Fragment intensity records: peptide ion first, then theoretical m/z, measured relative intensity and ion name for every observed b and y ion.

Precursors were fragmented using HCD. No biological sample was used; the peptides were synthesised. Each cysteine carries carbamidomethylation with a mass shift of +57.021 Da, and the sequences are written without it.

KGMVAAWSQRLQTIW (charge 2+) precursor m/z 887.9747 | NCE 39
1458.785 / 19 "y12"
1359.717 / 86 "y11"
1288.680 / 68 "y10"
1228.662 / 13 "b11"
1217.643 / 95 "y9"
1115.578 / 13 "b10"
1031.563 / 100 "y8"
959.477 / 7 "b9"
944.531 / 32 "y7"
816.473 / 20 "y6"
744.386 / 14 "b7"
729.388 / 12 "b13(2+)"
678.864 / 23 "b12(2+)"
609.325 / 7 "y9(2+)"
558.307 / 54 "b6"
558.293 / 54 "b10(2+)"
487.270 / 58 "b5"
416.233 / 59 "b4"
318.181 / 29 "y2"
317.164 / 86 "b3"
205.097 / 77 "y1"
186.124 / 43 "b2"

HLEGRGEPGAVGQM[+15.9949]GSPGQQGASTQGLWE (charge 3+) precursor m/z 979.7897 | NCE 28
1861.861 / 2 "b19"
1579.728 / 7 "b16"
1502.687 / 1 "y15"
1492.696 / 1 "b15"
1435.675 / 2 "b14"
1358.634 / 14 "y13"
1302.615 / 36 "b27(2+)"
1288.639 / 21 "b13"
1279.588 / 2 "y26(2+)"
1246.073 / 32 "b26(2+)"
1217.562 / 10 "b25(2+)"
1204.559 / 2 "y11"
1160.581 / 5 "b12"
1153.533 / 6 "b24(2+)"
1103.559 / 26 "b11"
1103.009 / 7 "b23(2+)"
1059.493 / 21 "b22(2+)"
1023.974 / 8 "b21(2+)"
1004.491 / 15 "b10"
995.463 / 15 "b20(2+)"
948.442 / 3 "y9"
933.454 / 4 "b9"
931.434 / 18 "b19(2+)"
876.432 / 5 "b8"
867.405 / 6 "b18(2+)"
838.894 / 1 "b17(2+)"
820.384 / 3 "y7"
790.368 / 34 "b16(2+)"
779.379 / 47 "b7"
746.852 / 8 "b15(2+)"
733.352 / 2 "y6"
718.341 / 13 "b14(2+)"
650.337 / 2 "b6"
644.823 / 18 "b13(2+)"
632.304 / 6 "y5"
593.315 / 6 "b5"
580.794 / 6 "b12(2+)"
552.283 / 21 "b11(2+)"
504.245 / 4 "y4"
502.749 / 26 "b10(2+)"
467.230 / 7 "b9(2+)"
447.224 / 3 "y3"
438.720 / 1 "b8(2+)"
390.193 / 13 "b7(2+)"
380.193 / 7 "b3"
334.140 / 100 "y2"
251.150 / 23 "b2"
148.060 / 8 "y1"

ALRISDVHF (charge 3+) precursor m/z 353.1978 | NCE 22
755.441 / 5 "b7"
717.357 / 1 "y6"
656.373 / 3 "b6"
604.273 / 12 "y5"
541.346 / 5 "b5"
517.241 / 12 "y4"
493.775 / 100 "y8(2+)"
454.314 / 5 "b4"
446.754 / 1 "b8(2+)"
437.233 / 61 "y7(2+)"
402.214 / 18 "y3"
341.230 / 9 "b3"
303.145 / 11 "y2"
302.640 / 2 "y5(2+)"
271.176 / 2 "b5(2+)"
185.128 / 5 "b2"
171.118 / 3 "b3(2+)"
166.086 / 8 "y1"

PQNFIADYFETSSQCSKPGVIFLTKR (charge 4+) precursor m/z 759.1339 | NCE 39
1405.798 / 8 "y12"
1245.768 / 10 "y11"
1158.736 / 7 "y10"
1030.641 / 100 "y9"
969.509 / 11 "y17(2+)"
949.441 / 13 "b8"
933.588 / 7 "y8"
904.988 / 16 "y16(2+)"
854.464 / 17 "y15(2+)"
810.948 / 8 "y14(2+)"
788.395 / 5 "y20(3+)"
786.378 / 26 "b7"
777.498 / 16 "y6"
703.403 / 11 "y12(2+)"
671.351 / 7 "b6"
664.414 / 25 "y5"
600.314 / 15 "b5"
517.346 / 8 "y4"
515.824 / 6 "y9(2+)"
487.230 / 27 "b4"
404.262 / 8 "y3"
340.162 / 19 "b3"
303.214 / 7 "y2"
226.119 / 32 "b2"
175.119 / 74 "y1"

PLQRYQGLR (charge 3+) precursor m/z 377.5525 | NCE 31
636.346 / 6 "y5"
517.299 / 100 "y8(2+)"
473.283 / 5 "y4"
460.757 / 53 "y7(2+)"
396.727 / 4 "y6(2+)"
345.224 / 7 "y3"
211.144 / 3 "b2"
175.119 / 13 "y1"

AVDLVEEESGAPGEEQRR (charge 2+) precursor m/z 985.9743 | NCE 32
1100.511 / 6 "b11"
1086.529 / 5 "y10"
900.922 / 5 "y16(2+)"
871.438 / 13 "y7"
843.408 / 100 "y15(2+)"
672.811 / 23 "y12(2+)"
627.335 / 4 "b6"
608.289 / 11 "y11(2+)"
588.321 / 13 "y4"
543.768 / 22 "y10(2+)"
498.292 / 5 "b5"
459.279 / 13 "y3"
399.224 / 24 "b4"
286.140 / 30 "b3"
175.119 / 17 "y1"